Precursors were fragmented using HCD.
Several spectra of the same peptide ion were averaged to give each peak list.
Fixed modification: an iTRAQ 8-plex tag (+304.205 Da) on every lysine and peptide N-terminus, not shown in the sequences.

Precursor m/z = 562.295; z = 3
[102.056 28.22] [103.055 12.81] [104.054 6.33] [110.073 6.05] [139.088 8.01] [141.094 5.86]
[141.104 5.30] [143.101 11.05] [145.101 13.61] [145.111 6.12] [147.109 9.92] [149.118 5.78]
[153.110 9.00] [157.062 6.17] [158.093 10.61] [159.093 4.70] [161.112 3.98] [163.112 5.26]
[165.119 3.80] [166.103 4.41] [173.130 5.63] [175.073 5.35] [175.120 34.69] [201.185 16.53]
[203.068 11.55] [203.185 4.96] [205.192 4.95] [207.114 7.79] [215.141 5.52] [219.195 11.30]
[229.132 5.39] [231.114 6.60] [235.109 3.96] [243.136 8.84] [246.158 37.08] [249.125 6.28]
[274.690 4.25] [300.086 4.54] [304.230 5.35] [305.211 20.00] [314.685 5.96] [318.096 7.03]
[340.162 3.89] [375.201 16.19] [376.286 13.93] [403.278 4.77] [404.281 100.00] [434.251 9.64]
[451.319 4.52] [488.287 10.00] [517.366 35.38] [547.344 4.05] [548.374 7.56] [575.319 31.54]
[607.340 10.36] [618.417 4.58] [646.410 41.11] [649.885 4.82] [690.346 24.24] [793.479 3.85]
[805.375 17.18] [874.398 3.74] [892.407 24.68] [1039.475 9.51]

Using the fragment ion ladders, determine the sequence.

The 3+ precursor ion, m/z 562.295, has neutral mass 1683.863 Da.

We read the y series from the C-terminus, starting from water plus a proton (19.018):
y1 175.120: +156.102 = R
y2 246.158: +71.038 = A
y3 375.201: +129.043 = E
y4 488.287: +113.086 = L/I
y5 575.319: +87.032 = S
y6 690.346: +115.027 = D
y7 805.375: +115.029 = D
y8 892.407: +87.032 = S
y9 1039.475: +147.068 = F
From the last y ion to the intact peptide (MH+): 645.40 = a gap, not read here

b ladder, read from the N-terminal end, beginning with a proton (1.007):
b1 404.281: +403.274 = V with the terminal +304.21
b2 517.366: +113.085 = L/I
b3 646.410: +129.044 = E
b4 793.479: +147.069 = F

Record: peptide VIEFSDDSIEAR, matched; mass 1683.862 Da, calculated. These steps cannot tell L from I.

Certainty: confident
Assignments: 404.28 is b1, 646.41 is b3, 246.16 is y2, 517.37 is b2, 175.12 is y1, 575.32 is y5, 102.06 is immonium E, 892.41 is y8, 690.35 is y6, 305.21 is intact tag, 805.38 is y7, 375.20 is y3, 376.29 is a1, 203.07 is internal-SD, 158.09 is y1-NH3, 488.29 is y4, 1039.48 is y9, 243.14 is internal-IE, 207.11 is internal-FS-CO, 318.10 is internal-SDD, 215.14 is internal-IE-CO, 229.13 is y2-NH3, 175.07 is internal-SD-CO, 618.42 is a3, 300.09 is internal-SDD-H2O, 235.11 is internal-FS, 793.48 is b4, 874.40 is y8-H2O